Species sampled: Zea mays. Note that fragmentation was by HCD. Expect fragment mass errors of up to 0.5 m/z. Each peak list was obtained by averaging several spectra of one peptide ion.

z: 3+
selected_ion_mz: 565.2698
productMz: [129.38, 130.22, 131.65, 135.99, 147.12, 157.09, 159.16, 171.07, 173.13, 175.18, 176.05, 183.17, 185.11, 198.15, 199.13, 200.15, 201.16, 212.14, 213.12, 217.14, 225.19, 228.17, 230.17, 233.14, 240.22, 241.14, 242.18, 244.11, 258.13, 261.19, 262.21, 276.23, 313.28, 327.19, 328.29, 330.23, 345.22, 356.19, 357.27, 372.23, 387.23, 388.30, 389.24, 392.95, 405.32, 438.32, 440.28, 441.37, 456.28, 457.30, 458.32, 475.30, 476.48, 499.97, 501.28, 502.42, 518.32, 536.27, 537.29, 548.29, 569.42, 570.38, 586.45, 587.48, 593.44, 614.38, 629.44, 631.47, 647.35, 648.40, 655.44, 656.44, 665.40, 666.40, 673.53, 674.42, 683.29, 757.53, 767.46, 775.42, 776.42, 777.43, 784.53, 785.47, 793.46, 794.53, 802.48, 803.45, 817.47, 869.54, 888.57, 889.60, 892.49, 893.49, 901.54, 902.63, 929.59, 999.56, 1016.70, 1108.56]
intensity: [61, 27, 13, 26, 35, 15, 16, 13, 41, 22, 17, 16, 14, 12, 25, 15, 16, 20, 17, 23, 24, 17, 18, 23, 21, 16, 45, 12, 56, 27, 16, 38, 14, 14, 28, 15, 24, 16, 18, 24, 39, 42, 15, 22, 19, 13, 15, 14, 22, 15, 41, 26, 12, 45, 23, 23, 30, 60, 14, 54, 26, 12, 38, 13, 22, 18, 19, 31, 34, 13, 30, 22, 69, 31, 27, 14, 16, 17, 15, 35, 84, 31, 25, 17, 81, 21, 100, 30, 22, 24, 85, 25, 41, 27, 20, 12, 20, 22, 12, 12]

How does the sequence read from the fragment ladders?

The precursor sits at m/z 565.2698 with charge 3+, so the neutral mass is 1692.788 Da.

The y series goes from the C-terminus, and its starting value is water plus a proton (19.018):
y1 147.12: +128.10 = K/Q
y2 276.23: +129.11 = E
y3 405.32: +129.09 = E
y4 536.27: +130.95 = M
y5 665.40: +129.13 = E
y6 793.46: +128.06 = K/Q
y7 892.49: +99.03 = V
y9 1108.56: +216.07 = a mass that would fit C + L/I, or D + T, or E + S
Step from the final y ion to the whole peptide (MH+): 585.23 = a gap that this step does not resolve

Reading from the N-terminal end, the b series starts at a proton (1.007):
b? 345.22: +344.21 = a gap that this step does not resolve
b? 458.32: +113.10 = L/I
b? 586.45: +128.13 = K/Q
b? 802.48: +216.03 = a mass that would fit C + L/I, or D + T, or E + S
b? 901.54: +99.06 = V

Putting the steps together: {344.21}L(K/Q){216.03}V(K/Q)EMEE(K/Q). This is not a full sequence. Leu and Ile weigh the same, so both are written L.

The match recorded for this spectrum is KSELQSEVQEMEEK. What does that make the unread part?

344.21 Da is KSE, whose residues add up to 344.170.
216.03 Da is SE, whose residues add up to 216.075.
Total: 1692.788 Da calculated, 1692.788 Da from the precursor.

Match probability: 0.99
Ions assigned:
802.48  b7
793.46  y6
665.40  y5
536.27  y4
892.49  y7
173.13  b3(2+)
458.32  b4
276.23  y2
586.45  b5
147.12  y1
666.40  y5+i
803.45  b7+i
518.32  y4-H2O
655.44  b6-H2O
893.49  y7+i
199.13  b2-NH3
345.22  b3
794.53  y6+i
901.54  b8
405.32  y3
440.28  b4-H2O
537.29  y4+i
587.48  b5+i
198.15  b2-H2O
902.63  b8+i
1108.56  y9